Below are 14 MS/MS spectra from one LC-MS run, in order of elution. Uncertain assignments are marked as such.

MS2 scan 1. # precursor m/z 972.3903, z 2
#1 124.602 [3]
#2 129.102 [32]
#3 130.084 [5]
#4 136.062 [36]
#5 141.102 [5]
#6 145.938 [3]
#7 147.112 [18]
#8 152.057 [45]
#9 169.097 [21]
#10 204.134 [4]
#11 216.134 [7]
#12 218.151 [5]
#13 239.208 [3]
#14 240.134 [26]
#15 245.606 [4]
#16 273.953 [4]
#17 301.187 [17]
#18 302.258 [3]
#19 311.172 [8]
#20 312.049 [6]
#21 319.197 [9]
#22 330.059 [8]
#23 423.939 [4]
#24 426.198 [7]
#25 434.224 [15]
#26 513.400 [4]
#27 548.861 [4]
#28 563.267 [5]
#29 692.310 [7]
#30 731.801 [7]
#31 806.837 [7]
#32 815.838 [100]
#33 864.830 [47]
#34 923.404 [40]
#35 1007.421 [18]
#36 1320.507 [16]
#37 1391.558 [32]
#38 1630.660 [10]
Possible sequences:
#1 SKPAAADS[Phospho]EGEEEEDTAK - very strong
Error: -1.1 ppm | Backbone bonds with an ion: 8 of 17 | Organism: Mus musculus
Identified fragments: y1 (147.11), y2 (218.15), y3 (319.20), y4 (434.22), y5 (563.27), y6 (692.31), y9 (1007.42), y16^2 (864.83), b2 (216.13), y1-H2O (129.10), y1-NH3 (130.08), y3-H2O (301.19), y12-H3PO4 (1320.51), y16-H3PO4 (1630.66), y16-H3PO4^2 (815.84), parent-H3PO4^2 (923.40), PA-CO internal (141.10), PA internal (169.10), PAA internal (240.13), PAAA internal (311.17), PAAAD internal (426.20)

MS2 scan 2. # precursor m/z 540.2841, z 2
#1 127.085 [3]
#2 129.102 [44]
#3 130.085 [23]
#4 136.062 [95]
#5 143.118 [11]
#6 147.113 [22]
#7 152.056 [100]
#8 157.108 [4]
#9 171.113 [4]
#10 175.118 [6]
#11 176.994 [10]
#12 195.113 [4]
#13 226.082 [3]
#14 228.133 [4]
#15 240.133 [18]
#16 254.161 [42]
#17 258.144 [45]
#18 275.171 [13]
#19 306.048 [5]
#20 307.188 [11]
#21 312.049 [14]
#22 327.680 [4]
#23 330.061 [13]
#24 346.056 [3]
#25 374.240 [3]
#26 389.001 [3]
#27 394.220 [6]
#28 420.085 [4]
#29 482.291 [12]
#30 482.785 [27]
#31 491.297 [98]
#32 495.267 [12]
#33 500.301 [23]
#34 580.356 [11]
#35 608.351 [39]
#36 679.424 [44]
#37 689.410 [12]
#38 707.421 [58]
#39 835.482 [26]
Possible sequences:
#1 RPAS[Phospho]TLVQK - moderate
#2 RPAST[Phospho]LVQK - very weak
Localization is not certain.
Organism: Mus musculus
Identified fragments, assuming the first: y1 (147.11), y2 (275.17), y3 (374.24), b2 (254.16), y1-H2O (129.10), y1-NH3 (130.09), y2-NH3 (258.14), b3-H2O (307.19), b4-H3PO4 (394.22), b5-H3PO4 (495.27), b6-H3PO4 (608.35), b7-H3PO4 (707.42), b8-H3PO4 (835.48), parent-H3PO4^2 (491.30), VQ internal (228.13)

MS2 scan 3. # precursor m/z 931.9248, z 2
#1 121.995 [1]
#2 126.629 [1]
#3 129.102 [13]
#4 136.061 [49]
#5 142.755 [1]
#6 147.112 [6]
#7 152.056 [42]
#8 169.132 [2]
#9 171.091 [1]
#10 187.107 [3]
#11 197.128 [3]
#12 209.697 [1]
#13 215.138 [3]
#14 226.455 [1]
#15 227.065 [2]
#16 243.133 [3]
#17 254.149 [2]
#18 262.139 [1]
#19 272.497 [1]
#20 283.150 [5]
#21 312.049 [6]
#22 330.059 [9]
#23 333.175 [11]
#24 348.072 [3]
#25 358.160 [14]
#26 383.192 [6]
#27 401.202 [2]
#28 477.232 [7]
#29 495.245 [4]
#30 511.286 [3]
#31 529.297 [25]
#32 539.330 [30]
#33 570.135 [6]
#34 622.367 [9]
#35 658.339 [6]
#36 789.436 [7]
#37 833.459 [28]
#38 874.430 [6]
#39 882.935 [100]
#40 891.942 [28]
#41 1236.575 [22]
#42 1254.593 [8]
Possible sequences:
#1 RGS[Phospho]GHPAYAEVEPVGEK - strong
Error: -0.5 ppm | Backbone bonds with an ion: 4 of 16 | Organism: Mus musculus
Identified fragments: y1 (147.11), y3 (333.18), y5 (529.30), y6 (658.34), y1-H2O (129.10), y5-H2O (511.29), b3-H3PO4 (283.15), b5-H3PO4 (477.23), b12-H3PO4 (1236.58), parent-H3PO4^2 (882.94), PVG internal (254.15), EVE internal (358.16), EPVG internal (383.19)

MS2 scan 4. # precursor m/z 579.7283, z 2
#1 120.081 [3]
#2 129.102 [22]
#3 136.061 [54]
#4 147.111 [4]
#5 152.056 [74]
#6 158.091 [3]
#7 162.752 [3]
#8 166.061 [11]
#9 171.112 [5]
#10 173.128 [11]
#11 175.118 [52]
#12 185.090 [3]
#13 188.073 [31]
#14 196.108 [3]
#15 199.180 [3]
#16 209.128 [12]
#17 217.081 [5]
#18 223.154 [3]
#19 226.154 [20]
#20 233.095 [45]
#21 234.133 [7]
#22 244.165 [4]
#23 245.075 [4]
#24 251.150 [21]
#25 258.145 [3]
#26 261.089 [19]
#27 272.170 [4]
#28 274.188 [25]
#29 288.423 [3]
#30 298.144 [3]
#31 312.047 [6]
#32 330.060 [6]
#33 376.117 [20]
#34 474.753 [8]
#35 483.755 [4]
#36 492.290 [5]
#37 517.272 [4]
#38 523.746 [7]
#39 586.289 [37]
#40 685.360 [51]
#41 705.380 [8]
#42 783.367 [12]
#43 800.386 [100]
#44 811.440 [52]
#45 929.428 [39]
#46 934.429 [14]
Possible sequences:
#1 MEDVS[Phospho]NEVR - very strong
Error: -0.3 ppm | Backbone bonds with an ion: 5 of 8 | Organism: Mus musculus
Identified fragments: y1 (175.12), y2 (274.19), y4 (517.27), b2 (261.09), b3 (376.12), y1-NH3 (158.09), y5-H3PO4 (586.29), y6-H3PO4 (685.36), y7-H3PO4 (800.39), y8-H3PO4 (929.43), a2 (233.10), ED-CO internal (217.08), ED internal (245.08)

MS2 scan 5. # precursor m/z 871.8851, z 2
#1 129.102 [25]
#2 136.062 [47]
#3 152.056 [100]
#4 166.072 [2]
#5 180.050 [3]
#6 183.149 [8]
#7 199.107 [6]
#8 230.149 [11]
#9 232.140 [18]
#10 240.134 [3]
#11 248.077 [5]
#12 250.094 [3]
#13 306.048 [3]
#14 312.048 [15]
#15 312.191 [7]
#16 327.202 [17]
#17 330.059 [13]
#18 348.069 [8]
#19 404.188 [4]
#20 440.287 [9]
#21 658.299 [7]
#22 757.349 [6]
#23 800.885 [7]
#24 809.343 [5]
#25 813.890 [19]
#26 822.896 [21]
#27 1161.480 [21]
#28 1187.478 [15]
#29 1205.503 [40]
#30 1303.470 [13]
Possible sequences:
#1 LPTKPETS[Phospho]FEEGDGR - moderate
#2 LPTKPET[Phospho]SFEEGDGR - very weak
Localization is not certain.
Organism: Mus musculus
Identified fragments, assuming the first: y2 (232.14), y4 (404.19), y7 (809.34), y11 (1303.47), b3 (312.19), b4 (440.29), y11-H3PO4 (1205.50), a2 (183.15), parent-H3PO4^2 (822.90), PTK internal (327.20)

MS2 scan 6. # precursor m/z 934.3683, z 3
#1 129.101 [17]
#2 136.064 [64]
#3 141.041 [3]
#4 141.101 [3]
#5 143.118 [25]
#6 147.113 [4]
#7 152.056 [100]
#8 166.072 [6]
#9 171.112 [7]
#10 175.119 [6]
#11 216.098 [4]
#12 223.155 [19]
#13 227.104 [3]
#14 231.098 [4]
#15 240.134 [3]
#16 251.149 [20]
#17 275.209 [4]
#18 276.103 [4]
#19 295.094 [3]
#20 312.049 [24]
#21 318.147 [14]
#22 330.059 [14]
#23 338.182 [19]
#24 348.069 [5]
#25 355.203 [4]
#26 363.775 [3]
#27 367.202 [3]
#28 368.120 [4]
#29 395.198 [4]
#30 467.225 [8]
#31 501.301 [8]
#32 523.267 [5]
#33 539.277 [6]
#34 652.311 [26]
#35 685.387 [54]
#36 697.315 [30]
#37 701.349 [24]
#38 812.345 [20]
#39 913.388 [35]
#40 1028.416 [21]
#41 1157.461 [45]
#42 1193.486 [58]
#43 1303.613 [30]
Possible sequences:
#1 GLM[Oxidation]AGGRPEGQYS[Phospho]EDEDTDTEEYR - strong
Error: +0.8 ppm | Backbone bonds with an ion: 10 of 23 | Organism: Mus musculus
Identified fragments: y1 (175.12), y2 (338.18), y3 (467.23), y5 (697.32), y6 (812.35), y7 (913.39), y8 (1028.42), y9 (1157.46), b2 (171.11), b3 (318.15), y21-H3PO4^2 (1193.49), a2 (143.12), M[Oxidation]AG internal (276.10)

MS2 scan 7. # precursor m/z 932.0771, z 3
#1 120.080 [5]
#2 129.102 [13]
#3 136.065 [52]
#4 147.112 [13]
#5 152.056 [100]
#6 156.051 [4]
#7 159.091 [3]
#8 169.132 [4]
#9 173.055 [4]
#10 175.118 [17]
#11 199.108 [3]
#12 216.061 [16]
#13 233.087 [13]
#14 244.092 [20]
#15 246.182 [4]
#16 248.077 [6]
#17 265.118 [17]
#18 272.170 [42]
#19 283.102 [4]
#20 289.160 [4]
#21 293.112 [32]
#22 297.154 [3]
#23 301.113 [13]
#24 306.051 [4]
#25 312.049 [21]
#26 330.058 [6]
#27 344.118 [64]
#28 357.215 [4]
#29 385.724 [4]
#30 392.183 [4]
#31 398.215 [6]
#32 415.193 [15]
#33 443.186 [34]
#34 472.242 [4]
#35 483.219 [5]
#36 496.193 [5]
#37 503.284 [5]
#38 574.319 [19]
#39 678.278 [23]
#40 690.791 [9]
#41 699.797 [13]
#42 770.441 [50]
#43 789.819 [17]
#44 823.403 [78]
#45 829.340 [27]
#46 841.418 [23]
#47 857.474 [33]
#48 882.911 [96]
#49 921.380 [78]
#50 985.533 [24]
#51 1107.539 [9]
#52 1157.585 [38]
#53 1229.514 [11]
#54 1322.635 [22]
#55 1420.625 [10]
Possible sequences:
#1 YEVAAQHEADDGS[Phospho]ALGDGASPVAEQVK - strong
Error: -1.3 ppm | Backbone bonds with an ion: 11 of 26 | Organism: Mus musculus
Identified fragments: y1 (147.11), y2 (246.18), y4 (503.28), y5 (574.32), y7 (770.44), y7^2 (385.72), y8 (857.47), y10 (985.53), y12 (1157.59), b2 (293.11), b3 (392.18), b11 (1229.51), y1-H2O (129.10), y3-NH3 (357.22), b13-H3PO4^2 (678.28), a2 (265.12), DGA internal (244.09), GDGA internal (301.11)

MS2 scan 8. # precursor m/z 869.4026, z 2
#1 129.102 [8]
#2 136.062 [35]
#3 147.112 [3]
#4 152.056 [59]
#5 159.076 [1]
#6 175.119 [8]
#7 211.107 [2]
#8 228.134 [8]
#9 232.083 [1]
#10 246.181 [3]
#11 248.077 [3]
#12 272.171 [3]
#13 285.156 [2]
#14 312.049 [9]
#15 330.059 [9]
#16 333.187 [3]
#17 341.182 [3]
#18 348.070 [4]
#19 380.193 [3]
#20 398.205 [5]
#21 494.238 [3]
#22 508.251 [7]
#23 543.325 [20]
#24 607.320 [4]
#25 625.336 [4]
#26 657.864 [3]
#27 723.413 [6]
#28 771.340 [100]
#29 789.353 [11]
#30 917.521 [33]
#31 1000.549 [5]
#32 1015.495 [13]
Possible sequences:
#1 VQGT[Phospho]GVTPPPT[Phospho]PLGTR - weak
#2 VQGTGVT[Phospho]PPPT[Phospho]PLGTR - very weak
Localization is not certain.
Organism: Mus musculus
Identified fragments, assuming the first: y1 (175.12), y3 (333.19), y5 (543.33), y9 (1015.50), y9^2 (508.25), b2 (228.13), b3 (285.16), y7-H3PO4 (723.41), y9-H3PO4 (917.52), b2-NH3 (211.11)

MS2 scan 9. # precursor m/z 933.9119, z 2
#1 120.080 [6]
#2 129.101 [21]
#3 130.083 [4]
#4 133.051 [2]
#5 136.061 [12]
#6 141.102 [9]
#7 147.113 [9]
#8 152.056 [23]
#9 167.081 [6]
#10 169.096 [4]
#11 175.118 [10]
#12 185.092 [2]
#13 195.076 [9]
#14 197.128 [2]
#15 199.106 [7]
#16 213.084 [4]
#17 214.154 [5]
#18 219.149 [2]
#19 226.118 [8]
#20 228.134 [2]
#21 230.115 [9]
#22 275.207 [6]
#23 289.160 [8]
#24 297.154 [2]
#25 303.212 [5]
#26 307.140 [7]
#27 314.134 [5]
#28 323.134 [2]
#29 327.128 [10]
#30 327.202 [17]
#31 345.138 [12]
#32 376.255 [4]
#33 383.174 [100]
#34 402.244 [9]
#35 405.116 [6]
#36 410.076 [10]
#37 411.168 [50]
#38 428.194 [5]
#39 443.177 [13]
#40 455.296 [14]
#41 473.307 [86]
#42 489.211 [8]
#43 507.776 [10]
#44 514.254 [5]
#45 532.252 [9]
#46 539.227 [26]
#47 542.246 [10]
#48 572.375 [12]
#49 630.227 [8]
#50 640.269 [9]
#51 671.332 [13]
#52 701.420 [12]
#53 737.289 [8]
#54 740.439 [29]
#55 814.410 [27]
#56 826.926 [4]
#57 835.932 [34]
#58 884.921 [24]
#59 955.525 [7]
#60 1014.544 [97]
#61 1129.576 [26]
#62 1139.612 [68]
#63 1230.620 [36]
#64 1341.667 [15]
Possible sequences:
#1 AS[Phospho]PS[Phospho]PQPSSQPLQINR - strong
Error: +1.0 ppm | Backbone bonds with an ion: 6 of 15 | Organism: Mus musculus
Identified fragments: y1 (175.12), y2 (289.16), y3 (402.24), y6 (740.44), y8 (955.53), y10 (1139.61), b4-H3PO4 (405.12), b6-H3PO4 (630.23), parent-H3PO4^2 (884.92)

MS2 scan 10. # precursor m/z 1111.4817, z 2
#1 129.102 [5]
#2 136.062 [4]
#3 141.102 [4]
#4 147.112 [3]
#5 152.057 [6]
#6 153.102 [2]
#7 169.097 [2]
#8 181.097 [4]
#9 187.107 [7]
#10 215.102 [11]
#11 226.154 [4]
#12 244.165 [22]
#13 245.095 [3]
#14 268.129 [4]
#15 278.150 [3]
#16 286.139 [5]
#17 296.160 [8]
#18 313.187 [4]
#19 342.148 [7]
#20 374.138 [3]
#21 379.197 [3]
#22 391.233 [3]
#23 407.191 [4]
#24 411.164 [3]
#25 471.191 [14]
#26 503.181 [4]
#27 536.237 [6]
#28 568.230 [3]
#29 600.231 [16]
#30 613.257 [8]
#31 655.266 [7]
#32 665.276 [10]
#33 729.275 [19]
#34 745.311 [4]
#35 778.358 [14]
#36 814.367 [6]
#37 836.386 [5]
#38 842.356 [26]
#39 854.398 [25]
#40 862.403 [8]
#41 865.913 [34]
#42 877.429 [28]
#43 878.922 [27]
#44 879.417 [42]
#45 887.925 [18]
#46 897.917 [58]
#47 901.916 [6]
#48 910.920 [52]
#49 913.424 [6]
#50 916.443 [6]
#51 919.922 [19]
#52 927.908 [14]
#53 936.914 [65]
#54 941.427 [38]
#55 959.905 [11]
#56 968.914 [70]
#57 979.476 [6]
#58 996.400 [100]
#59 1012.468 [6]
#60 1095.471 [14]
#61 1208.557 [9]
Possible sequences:
#1 DVAPPM[Oxidation]EEEIVPGNDTTS[Phospho]PK - strong
Error: -0.4 ppm | Backbone bonds with an ion: 9 of 19 | Organism: Mus musculus
Identified fragments: y1 (147.11), y2 (244.17), y3 (411.16), y5 (613.26), y9 (996.40), y10 (1095.47), y11 (1208.56), y17^2 (968.91), b2 (215.10), b3 (286.14), y1-H2O (129.10), y2-H2O (226.15), y3-H3PO4 (313.19), y17-H3PO4^2 (919.92), y17-CH4SO^2 (936.91), y17-H2O^2 (959.91), b3-H2O (268.13), a2 (187.11), PPM[Oxidation] internal (342.15), PM[Oxidation]E internal (374.14), PPM[Oxidation]E internal (471.19), PM[Oxidation]EE internal (503.18), PPM[Oxidation]EE internal (600.23), PPM[Oxidation]EEE internal (729.28), PM[Oxidation]EEEI internal (745.31)

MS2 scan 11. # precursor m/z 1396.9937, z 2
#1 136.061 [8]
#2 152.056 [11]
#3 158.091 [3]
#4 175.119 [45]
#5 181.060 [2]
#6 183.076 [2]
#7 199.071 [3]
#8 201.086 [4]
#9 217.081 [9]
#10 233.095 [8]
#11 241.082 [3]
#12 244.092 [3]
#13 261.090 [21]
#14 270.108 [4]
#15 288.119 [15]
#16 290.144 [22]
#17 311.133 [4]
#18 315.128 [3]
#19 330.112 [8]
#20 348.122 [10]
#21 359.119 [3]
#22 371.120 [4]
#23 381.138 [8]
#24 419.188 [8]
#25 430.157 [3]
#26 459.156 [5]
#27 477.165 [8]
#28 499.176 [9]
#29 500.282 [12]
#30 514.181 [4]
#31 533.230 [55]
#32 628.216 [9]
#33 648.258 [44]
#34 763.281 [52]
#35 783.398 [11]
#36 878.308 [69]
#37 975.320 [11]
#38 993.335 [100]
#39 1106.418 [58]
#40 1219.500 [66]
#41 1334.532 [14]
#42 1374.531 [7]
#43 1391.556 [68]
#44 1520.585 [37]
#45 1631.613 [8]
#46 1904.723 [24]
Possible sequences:
#1 MESEAGADDS[Phospho]AEEGDLLDDDDNEDR - very strong
Error: -1.3 ppm | Backbone bonds with an ion: 16 of 24 | Organism: Mus musculus
Identified fragments: y1 (175.12), y2 (290.14), y3 (419.19), y4 (533.23), y5 (648.26), y6 (763.28), y7 (878.31), y8 (993.34), y9 (1106.42), y10 (1219.50), y11 (1334.53), y12 (1391.56), y13 (1520.59), b2 (261.09), b3 (348.12), b4 (477.17), y1-NH3 (158.09), y12-NH3 (1374.53), y14-H2O (1631.61), y17-H3PO4 (1904.72), b3-H2O (330.11), b4-H2O (459.16), a2 (233.10), EA-H2O internal (183.08), ES-H2O internal (199.07), EA internal (201.09), ES internal (217.08), NE internal (244.09), SEA-H2O internal (270.11), SEA internal (288.12), AGAD internal (315.13), DNE internal (359.12)

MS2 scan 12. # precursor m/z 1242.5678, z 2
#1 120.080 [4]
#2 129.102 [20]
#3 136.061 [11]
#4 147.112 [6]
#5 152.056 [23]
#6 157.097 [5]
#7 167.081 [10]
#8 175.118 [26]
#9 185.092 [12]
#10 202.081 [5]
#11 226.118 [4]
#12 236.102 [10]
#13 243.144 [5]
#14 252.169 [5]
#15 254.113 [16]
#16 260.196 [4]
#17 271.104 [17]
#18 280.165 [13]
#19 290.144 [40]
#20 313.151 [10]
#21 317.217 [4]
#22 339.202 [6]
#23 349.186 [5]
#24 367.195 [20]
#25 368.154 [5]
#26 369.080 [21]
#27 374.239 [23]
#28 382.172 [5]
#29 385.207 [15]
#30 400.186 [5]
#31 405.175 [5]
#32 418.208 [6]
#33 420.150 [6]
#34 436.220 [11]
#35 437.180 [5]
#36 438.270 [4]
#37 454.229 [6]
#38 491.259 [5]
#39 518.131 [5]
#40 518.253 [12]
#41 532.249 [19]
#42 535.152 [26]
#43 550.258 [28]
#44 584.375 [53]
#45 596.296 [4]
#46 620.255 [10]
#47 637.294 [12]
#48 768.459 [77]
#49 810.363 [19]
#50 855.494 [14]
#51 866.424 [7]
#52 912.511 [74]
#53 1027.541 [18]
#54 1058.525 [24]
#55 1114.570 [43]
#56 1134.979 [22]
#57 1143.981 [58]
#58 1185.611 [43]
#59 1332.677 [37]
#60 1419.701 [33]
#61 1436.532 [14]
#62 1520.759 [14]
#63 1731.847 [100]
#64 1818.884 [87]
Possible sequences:
#1 NSS[Phospho]PSISPNTSFASDGSPSPLGGIK - strong
Error: -0.3 ppm | Backbone bonds with an ion: 18 of 24 | Organism: Mus musculus
Identified fragments: y1 (147.11), y2 (260.20), y3 (317.22), y4 (374.24), y6 (584.38), y8 (768.46), y9 (855.49), y10 (912.51), y11 (1027.54), y12 (1114.57), y13 (1185.61), y14 (1332.68), y15 (1419.70), y16 (1520.76), y18 (1731.85), y18^2 (866.42), y19 (1818.88), y22^2 (1058.53), b2 (202.08), b3 (369.08), y1-H2O (129.10), b3-H3PO4 (271.10), b4-H3PO4 (368.15), b5-H2O (535.15), PS-CO internal (157.10), PS-H2O internal (167.08), PS internal (185.09), PNT internal (313.15), PSIS internal (385.21), PLGGI internal (438.27), imm. F (120.08)

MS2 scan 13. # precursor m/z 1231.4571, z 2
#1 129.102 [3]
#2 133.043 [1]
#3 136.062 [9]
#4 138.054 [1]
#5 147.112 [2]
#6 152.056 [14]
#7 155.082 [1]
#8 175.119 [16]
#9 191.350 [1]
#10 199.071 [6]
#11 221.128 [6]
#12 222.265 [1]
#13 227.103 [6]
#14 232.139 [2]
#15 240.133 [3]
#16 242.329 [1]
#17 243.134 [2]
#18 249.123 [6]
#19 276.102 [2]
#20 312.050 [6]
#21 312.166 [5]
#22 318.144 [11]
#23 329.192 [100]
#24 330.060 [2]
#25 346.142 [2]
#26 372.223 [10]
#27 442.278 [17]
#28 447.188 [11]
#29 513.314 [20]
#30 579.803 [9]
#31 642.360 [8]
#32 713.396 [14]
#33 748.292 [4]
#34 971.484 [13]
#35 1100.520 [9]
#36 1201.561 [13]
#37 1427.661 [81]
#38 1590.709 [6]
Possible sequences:
#1 TFS[Phospho]EC[Carbamidomethyl]S[Phospho]YPETEEEAEALPGR - strong
#2 TFS[Phospho]EC[Carbamidomethyl]SY[Phospho]PETEEEAEALPGR - very weak
Localization is not certain.
Error: -3.0 ppm | Backbone bonds with an ion: 13 of 19 | Organism: Mus musculus
Identified fragments, assuming the first: y1 (175.12), y2 (232.14), y3 (329.19), y4 (442.28), y5 (513.31), y6 (642.36), y7 (713.40), y9 (971.48), y10 (1100.52), y11 (1201.56), y13 (1427.66), y14 (1590.71), b2 (249.12), y3-NH3 (312.17), b3-H3PO4 (318.14), b4-H3PO4 (447.19), a2 (221.13), PG internal (155.08), PE internal (227.10), imm. C(cam) (133.04)

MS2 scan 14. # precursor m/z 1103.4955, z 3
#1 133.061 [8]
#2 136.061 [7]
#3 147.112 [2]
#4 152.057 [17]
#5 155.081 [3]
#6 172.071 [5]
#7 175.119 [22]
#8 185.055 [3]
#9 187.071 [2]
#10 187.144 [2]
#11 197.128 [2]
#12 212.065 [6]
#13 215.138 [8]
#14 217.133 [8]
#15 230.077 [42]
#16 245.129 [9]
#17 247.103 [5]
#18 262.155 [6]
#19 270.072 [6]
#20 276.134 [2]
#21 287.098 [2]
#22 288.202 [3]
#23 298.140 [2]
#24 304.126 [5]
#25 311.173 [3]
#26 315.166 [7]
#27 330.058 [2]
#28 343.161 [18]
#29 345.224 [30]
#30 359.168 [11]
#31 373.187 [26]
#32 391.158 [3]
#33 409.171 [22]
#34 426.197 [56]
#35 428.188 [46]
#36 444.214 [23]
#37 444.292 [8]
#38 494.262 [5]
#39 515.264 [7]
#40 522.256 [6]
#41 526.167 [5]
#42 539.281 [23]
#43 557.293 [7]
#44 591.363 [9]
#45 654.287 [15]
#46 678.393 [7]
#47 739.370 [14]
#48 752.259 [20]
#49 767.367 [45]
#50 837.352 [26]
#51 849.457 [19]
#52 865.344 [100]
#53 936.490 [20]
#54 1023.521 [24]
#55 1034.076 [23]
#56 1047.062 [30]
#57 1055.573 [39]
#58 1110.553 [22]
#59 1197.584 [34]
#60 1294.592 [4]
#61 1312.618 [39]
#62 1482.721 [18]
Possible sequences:
#1 RSDS[Phospho]PEIPFQAATGSSDGLDSSSSGNSFVGLR - strong
Error: +0.5 ppm | Backbone bonds with an ion: 17 of 31
Identified fragments: y1 (175.12), y2 (288.20), y3 (345.22), y4 (444.29), y5 (591.36), y6 (678.39), y8 (849.46), y9 (936.49), y10 (1023.52), y11 (1110.55), y12 (1197.58), y13 (1312.62), y15 (1482.72), b3 (359.17), b4 (526.17), b6 (752.26), b7 (865.34), y13-H2O (1294.59), b4-H3PO4 (428.19), b6-H3PO4 (654.29), b7-H3PO4 (767.37), a7 (837.35), GN internal (172.07), PF-CO internal (217.13), PF internal (245.13), FQ internal (276.13), PFQ internal (373.19), PFQAA internal (515.26)

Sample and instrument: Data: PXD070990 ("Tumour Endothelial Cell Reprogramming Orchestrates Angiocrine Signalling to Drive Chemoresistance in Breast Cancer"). The sample was taken from Mus musculus. The study asks how doxorubicin-induced reprogramming of tumour endothelial cells alters angiocrine signalling and promotes chemoresistance in the MMTV-PyMT mouse breast cancer model. For phosphoproteomics, MMTV-PyMT tumour-derived cancer cells were primed with conditioned media from tumour endothelial cells treated with vehicle or doxorubicin, then treated with vehicle (PBS) or doxorubicin for 45 minutes or 2 days. Enzymatic digestion was performed using trypsin. MS used: Q Exactive.